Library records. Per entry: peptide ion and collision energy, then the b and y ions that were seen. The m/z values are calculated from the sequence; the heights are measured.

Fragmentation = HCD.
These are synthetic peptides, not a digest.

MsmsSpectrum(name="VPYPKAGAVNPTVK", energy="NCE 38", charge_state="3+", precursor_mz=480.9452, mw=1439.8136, x=[1081.636,984.584,856.489,785.452,784.435,728.430,671.380,657.393,622.854,558.325,541.322,492.795,444.282,392.721,360.192,347.229,279.666,246.181,222.644,197.128,147.113], ab=[21,18,98,53,10,9,3,19,21,44,96,50,100,4,5,15,2,42,7,22,64], assignment=["y11+","y10+","y9+","y8+","b8+","y7+","y13++","y6+","y12++","y5+","y11++","y10++","y4+","b8++","b3+","y3+","y5++","y2+","y4++","b2+","y1+"])

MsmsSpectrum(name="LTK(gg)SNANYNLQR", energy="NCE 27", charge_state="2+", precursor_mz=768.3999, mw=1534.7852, x=[1321.661,1079.523,992.491,878.448,807.411,711.858,693.368,661.334,544.309,530.305,457.277,416.262,303.178,215.139,175.119], ab=[10,100,42,31,25,89,22,62,7,20,19,10,11,8,13], assignment=["y10+","y9+","y8+","y7+","y6+","y11++","y5+","y10++","b4+","y4+","b3+","y3+","y2+","b2+","y1+"])

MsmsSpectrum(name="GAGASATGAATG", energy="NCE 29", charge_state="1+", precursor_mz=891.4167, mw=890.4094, x=[816.385,763.358,715.337,644.300,635.299,573.263,548.267,516.241,477.230,415.194,376.183,344.156,257.124,248.124,186.087,177.087], ab=[52,8,83,100,17,40,19,69,73,33,6,25,25,8,4,4], assignment=["b11+","y10+","b10+","b9+","y8+","b8+","y7+","b7+","y6+","b6+","y5+","b5+","b4+","y3+","b3+","y2+"])

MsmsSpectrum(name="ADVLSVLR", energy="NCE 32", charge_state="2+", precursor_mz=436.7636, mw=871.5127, x=[801.483,686.456,587.388,474.303,387.271,288.203,286.140,187.071,175.119], ab=[9,29,90,100,10,6,20,18,15], assignment=["y7+","y6+","y5+","y4+","y3+","y2+","b3+","b2+","y1+"])

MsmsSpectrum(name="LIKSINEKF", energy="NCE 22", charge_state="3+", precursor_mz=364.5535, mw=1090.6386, x=[865.478,737.383,650.351,537.267,489.785,442.302,433.243,423.224,294.181,227.175,166.086], ab=[3,24,2,12,100,2,83,5,4,6,7], assignment=["y7+","y6+","y5+","y4+","y8++","b4+","y7++","y3+","y2+","b2+","y1+"])

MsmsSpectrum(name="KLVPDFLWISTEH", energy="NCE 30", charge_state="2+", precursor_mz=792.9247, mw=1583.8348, x=[1456.747,1429.773,1343.663,1244.595,1199.682,1147.542,1112.650,1032.515,999.566,885.446,813.487,772.362,700.403,672.335,622.801,586.283,553.334,500.287,438.307,386.167,341.255,285.119,242.186,156.077], ab=[5,3,13,98,3,5,6,11,7,9,8,32,3,10,13,20,5,2,1,6,100,6,18,30], assignment=["y12+","b12+","y11+","y10+","b10+","y9+","b9+","y8+","b8+","y7+","b7+","y6+","b6+","y11++","y10++","y5+","b5+","b8++","b4+","y3+","b3+","y2+","b2+","y1+"])

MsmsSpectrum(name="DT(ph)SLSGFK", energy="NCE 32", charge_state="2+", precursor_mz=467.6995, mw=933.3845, x=[638.351,551.319,438.235,351.203,319.679,297.048,294.181,276.163,147.113], ab=[56,58,100,29,1,3,12,5,28], assignment=["y6+","y5+","y4+","y3+","y6++","b2+","y2+","y5++","y1+"])

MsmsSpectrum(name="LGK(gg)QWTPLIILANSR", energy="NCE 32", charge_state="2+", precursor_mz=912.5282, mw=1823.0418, x=[1411.806,1283.747,1097.668,996.620,828.436,786.483,727.389,673.399,560.315,541.309,447.231,413.251,376.194,175.119], ab=[30,49,57,100,13,8,8,19,17,9,11,31,7,8], assignment=["y12+","y11+","y10+","y9+","b6+","y7+","b5+","y6+","y5+","b4+","y4+","b3+","y3+","y1+"])

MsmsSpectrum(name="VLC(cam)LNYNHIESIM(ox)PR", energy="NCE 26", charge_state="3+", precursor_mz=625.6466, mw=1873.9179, x=[1112.552,998.509,888.432,861.450,831.890,751.875,748.366,695.333,638.311,619.323,556.779,499.758,419.207,373.190,272.172,213.160], ab=[1,3,13,5,100,35,12,24,7,4,4,3,2,11,3,17], assignment=["y9+","y8+","y14++","y7+","y13++","y12++","y6+","y11++","y10++","y5+","y9++","y8++","y3+","b3+","y2+","b2+"])

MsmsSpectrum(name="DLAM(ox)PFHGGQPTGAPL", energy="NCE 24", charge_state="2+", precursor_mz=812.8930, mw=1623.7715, x=[1396.631,1325.594,1268.573,1178.595,1070.472,828.371,747.346,698.819,663.301,555.314,447.191,357.213,300.192,300.155,229.155], ab=[16,2,1,4,11,1,2,15,6,10,4,1,3,4,100], assignment=["b14+","b13+","b12+","y12+","b10+","b7+","b15++","b14++","b13++","y6+","b4+","y4+","y3+","b3+","y2+"])

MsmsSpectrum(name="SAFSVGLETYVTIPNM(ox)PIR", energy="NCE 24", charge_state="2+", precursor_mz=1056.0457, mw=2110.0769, x=[1718.915,1619.846,1562.825,1449.741,1368.705,1320.698,1255.620,1219.650,1154.573,1056.587,957.519,903.477,892.441,859.961,856.471,791.393,743.387,662.351,549.267,532.291,492.245,393.177,385.256,306.145,175.119], ab=[3,23,4,17,3,21,3,15,6,23,31,1,5,1,12,4,100,3,4,1,3,2,4,2,1], assignment=["y15+","y14+","y13+","y12+","b13+","y11+","b12+","y10+","b11+","y9+","y8+","y16++","b9+","y15++","y7+","b8+","y6+","b7+","b6+","y4+","b5+","b4+","y3+","b3+","y1+"])

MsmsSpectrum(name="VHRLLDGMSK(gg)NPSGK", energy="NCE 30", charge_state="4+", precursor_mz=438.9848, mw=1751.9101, x=[1009.525,922.493,831.432,791.452,775.399,744.400,734.431,683.356,626.335,619.404,551.955,510.251,506.320,505.266,502.262,481.740,461.750,455.907,417.892,416.220,396.230,393.236,388.219,367.719,310.206,291.166,253.664,251.635,237.135,204.134,197.121,194.613,147.113], ab=[5,11,3,12,1,2,11,1,14,5,3,2,3,19,22,1,17,1,7,3,16,6,100,11,5,32,3,1,8,25,1,24,11], assignment=["b9+","b8+","y7+","b7+","b13++","y6+","b6+","b11++","b10++","b5+","y14+++","y9++","b4+","b9++","y5+","y8++","b8++","b11+++","b10+++","y7++","b7++","b3+","y4+","b6++","b5++","y3+","b4++","y5++","b2+","y2+","b3++","y4++","y1+"])